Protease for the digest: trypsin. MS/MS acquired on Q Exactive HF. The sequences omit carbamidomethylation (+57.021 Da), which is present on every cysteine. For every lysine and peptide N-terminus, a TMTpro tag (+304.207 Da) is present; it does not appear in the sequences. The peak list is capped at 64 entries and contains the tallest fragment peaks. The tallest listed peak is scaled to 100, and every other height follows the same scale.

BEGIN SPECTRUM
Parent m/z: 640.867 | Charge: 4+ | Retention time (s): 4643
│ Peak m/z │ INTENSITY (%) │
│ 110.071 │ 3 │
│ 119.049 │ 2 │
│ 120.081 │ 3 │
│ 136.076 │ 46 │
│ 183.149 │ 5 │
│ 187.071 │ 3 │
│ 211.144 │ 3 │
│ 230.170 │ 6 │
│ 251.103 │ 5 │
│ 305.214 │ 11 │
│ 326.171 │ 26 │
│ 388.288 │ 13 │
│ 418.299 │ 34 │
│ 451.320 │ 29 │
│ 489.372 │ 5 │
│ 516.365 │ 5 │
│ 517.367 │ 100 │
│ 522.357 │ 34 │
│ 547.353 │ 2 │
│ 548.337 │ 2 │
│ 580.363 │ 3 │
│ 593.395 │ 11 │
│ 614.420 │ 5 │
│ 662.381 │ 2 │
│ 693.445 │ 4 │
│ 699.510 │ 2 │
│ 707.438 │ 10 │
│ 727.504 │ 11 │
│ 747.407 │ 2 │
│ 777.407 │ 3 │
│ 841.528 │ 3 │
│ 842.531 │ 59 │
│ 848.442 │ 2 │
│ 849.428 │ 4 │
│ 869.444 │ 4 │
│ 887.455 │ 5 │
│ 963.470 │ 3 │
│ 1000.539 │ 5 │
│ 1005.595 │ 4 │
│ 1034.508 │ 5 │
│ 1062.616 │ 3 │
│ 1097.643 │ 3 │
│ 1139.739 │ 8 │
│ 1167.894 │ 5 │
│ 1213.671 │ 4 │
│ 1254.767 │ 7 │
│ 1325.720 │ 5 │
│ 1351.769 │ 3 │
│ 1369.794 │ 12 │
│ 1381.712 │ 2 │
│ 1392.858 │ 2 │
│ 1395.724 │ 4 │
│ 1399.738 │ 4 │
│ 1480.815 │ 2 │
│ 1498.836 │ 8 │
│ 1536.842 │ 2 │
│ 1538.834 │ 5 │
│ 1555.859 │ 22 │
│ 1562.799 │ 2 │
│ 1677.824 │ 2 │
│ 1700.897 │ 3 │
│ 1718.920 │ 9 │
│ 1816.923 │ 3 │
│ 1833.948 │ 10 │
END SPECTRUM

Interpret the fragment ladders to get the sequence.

Precursor m/z 640.867, charge 4+, neutral mass 2559.439 Da.

y fragments, read from the C-terminus, starting with one water and one proton (19.018):
y1 451.320: +432.302 = K(+304.21)
y2 522.357: +71.037 = A
y3 593.395: +71.038 = A
y4 707.438: +114.043 = N
y5 1139.739: +432.301 = K(+304.21)
y6 1254.767: +115.028 = D
y7 1369.794: +115.027 = D
y8 1498.836: +129.042 = E
y9 1555.859: +57.023 = G
y10 1718.920: +163.061 = Y
y11 1833.948: +115.028 = D
From the final y ion to the full peptide (MH+): 726.50 = a gap, not read here

b ladder (N-terminus first), start = proton (1.007):
b1 418.299: +417.292 = L/I with the terminal +304.21
b2 517.367: +99.068 = V
b3 614.420: +97.053 = P
b4 727.504: +113.084 = L/I
b5 842.531: +115.027 = D
b6 1005.595: +163.064 = Y
b7 1062.616: +57.021 = G

The peptide in the match is LVPLDYGEDDKNAAK, at 2559.437 Da by calculation. The masses do not tell L from I, so that choice is not read from the ladders.

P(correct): 99%
Peak labels:
136.076	Y immonium
183.149	int(PL-CO)
187.071	int(GE)
211.144	int(PL)
305.214	whole tag
326.171	int(PLD)
418.299	b1
451.320	y1
489.372	a2
517.367	b2
522.357	y2
547.353	int(KN)
548.337	int(DK)
593.395	y3
614.420	b3
662.381	int(DKN)
699.510	a4
707.438	y4
727.504	b4
777.407	int(DDKN)
842.531	b5
1005.595	b6
1062.616	b7
1139.739	y5
1254.767	y6
1369.794	y7
1480.815	y8-H2O
1498.836	y8
1538.834	y9-NH3
1555.859	y9
1700.897	y10-H2O
1718.920	y10
1816.923	y11-NH3
1833.948	y11